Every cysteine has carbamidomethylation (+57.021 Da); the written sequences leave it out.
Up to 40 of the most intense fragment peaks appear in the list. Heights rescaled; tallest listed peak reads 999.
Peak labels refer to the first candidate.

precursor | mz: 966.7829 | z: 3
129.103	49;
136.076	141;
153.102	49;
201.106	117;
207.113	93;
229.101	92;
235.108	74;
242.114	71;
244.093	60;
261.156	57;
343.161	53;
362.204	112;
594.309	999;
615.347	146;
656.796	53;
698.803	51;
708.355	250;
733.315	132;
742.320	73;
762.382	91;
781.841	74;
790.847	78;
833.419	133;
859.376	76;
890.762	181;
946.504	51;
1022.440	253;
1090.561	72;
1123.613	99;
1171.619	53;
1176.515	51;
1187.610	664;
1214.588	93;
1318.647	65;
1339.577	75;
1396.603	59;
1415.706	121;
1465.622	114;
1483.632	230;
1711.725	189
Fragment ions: y1-18 129.103, Imm-Y 136.076, internal PM-28 201.106, a2 207.113, internal PM 229.101, b2 235.108, internal GSP 242.114, y2 261.156, y3 362.204, y12^2 594.309, y6 615.347, b12^2 698.803, y14^2 708.355, b13-18^2 733.315, b13^2 742.320, y7 762.382, b14-18^2 781.841, b14^2 790.847, y8 833.419, b7 859.376, y9 946.504, b8 1022.440, y11 1090.561, y12-64 1123.613, b10 1176.515, y12 1187.610, y13 1318.647, b11 1339.577, b12 1396.603, y14 1415.706, b13-18 1465.622, b13 1483.632, b15 1711.725
Call: AYEQVMHYPGYGSPMPGSLAM[Oxidation]GPVTNK (prob. 99%)
Elemental formula: C128H192N32O39S3
Precursor error: +2.8 ppm
Explained intensity: 90%
From protein: Hepatocyte nuclear factor 3-beta (FOXA2, Q9Y261)
Protein's organism: Homo sapiens
Measured neutral mass: 2897.327 Da
Stretches of unproven order: A1-Y2, E3-H7, P9-G10, G17-S18, G22-V24, N26-K27

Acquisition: Species of origin: Homo sapiens. Sample details: material: cells; strain: 143B.TK- and its rho0 derivative (mixed); method: SILAC labelling, Q Exactive; silac mix: rho0 cells versus parental 143B.TK- cells. The digestion used trypsin. Precursors were fragmented using HCD.